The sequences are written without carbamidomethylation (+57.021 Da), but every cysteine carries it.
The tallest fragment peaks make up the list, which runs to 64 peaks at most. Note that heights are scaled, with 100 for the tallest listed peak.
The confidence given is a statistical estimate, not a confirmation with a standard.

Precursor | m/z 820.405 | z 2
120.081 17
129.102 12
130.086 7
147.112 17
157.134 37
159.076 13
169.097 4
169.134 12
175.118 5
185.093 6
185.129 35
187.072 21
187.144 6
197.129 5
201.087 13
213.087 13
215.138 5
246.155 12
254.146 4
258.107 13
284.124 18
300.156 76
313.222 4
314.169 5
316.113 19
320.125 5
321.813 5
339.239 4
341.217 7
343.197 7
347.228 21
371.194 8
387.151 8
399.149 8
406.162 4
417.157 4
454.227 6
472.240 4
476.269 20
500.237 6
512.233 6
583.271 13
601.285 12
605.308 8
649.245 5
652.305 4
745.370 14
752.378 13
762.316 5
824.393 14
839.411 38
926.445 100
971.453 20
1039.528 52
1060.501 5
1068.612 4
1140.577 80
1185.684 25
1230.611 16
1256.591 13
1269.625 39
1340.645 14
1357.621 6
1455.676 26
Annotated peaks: 120.081 is F immonium | 129.102 is y1-H2O | 130.086 is y1-NH3 | 147.112 is y1 | 157.134 is a2 | 159.076 is int AD-CO | 185.129 is b2 | 187.072 is int AD | 187.144 is int TL-CO | 197.129 is int TL-H2O | 201.087 is int AE | 215.138 is int TL | 258.107 is int ADA | 300.156 is b3 | 316.113 is int DAE | 343.197 is a4 | 347.228 is y3 | 371.194 is b4 | 387.151 is int ADAE | 406.162 is int FEE | 472.240 is a5 | 476.269 is y4 | 500.237 is b5 | 583.271 is b6-H2O | 601.285 is b6 | 605.308 is y5 | 752.378 is y6 | 839.411 is y7 | 926.445 is y8 | 1039.528 is y9 | 1140.577 is y10 | 1269.625 is y11 | 1340.645 is y12 | 1455.676 is y13
Top candidate: LADAETLSSFEESIK (0.99)
Elemental formula: C71H114N16O28 | Calculated mass: 1638.7988 Da | Share of listed intensity explained: 75% | Bonds covered: 12 of 14 | Order taken from the database: L1-A2, S13-I14

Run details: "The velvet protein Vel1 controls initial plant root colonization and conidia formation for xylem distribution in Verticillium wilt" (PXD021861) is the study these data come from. The origin of the sample is Verticillium dahliae JR2. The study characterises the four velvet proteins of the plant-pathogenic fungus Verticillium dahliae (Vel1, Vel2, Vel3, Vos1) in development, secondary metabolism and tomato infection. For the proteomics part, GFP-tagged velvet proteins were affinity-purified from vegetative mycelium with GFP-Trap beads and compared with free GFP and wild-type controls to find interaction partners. Sample conditions: strain: JR2; material: mycelium; medium: potato dextrose medium; time: 72 h growth; extract: GFP-Trap affinity pull-down. Protease for the digest: trypsin. Recorded on Q Exactive HF. Where isotope peaks gave a fragment's charge, it was converted to its singly charged m/z.